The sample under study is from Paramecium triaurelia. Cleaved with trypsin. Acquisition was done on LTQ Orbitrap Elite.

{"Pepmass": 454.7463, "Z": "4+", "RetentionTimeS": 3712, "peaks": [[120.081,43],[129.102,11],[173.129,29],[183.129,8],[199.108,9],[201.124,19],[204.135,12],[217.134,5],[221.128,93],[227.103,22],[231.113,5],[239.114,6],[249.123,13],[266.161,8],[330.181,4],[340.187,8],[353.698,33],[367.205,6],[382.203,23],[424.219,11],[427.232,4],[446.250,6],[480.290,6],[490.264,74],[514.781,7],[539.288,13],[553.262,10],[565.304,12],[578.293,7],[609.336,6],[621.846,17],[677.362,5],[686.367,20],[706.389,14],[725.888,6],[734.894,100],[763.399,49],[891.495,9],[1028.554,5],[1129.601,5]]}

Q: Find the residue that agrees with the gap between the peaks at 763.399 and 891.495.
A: It works out to 128.096, which fits lysine (K) (residue mass 128.095).

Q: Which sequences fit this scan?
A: VTFPEITHKPIEGYGK
Confidence: 0.99

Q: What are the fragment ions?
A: y13^2 734.894, int. TF-CO 221.128, y13^3 490.264, y7 763.399, imm. F 120.081, a2 173.129, y7^2 382.203, int. PE 227.103, y12^2 686.367, b2 201.124, y11^2 621.846, int. PEITHK 706.389, y14^3 539.288, int. TF 249.123, y10^2 565.304, y2 204.135, y4 424.219, y1-H2O 129.102, y5 553.262, int. PE-CO 199.108, y8 891.495, int. HK 266.161, int. PEI 340.187, y9^2 514.781, int. PEITH 578.293, y13-H2O^2 725.888, int. TH 239.114, int. ITHK 480.290, y8^2 446.250, y9 1028.554, int. TF-H2O 231.113, y12-H2O^2 677.362, y10 1129.601, b4-H2O 427.232, b3-H2O 330.181

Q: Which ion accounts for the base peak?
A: The m/z 734.894 peak is y13^2, meaning the last 13 residues (PEITHKPIEGYGK), charge 2+.

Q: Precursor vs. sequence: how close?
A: m/z (calc) = 454.7464; error = -0.3 ppm.

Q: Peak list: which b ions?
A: b2.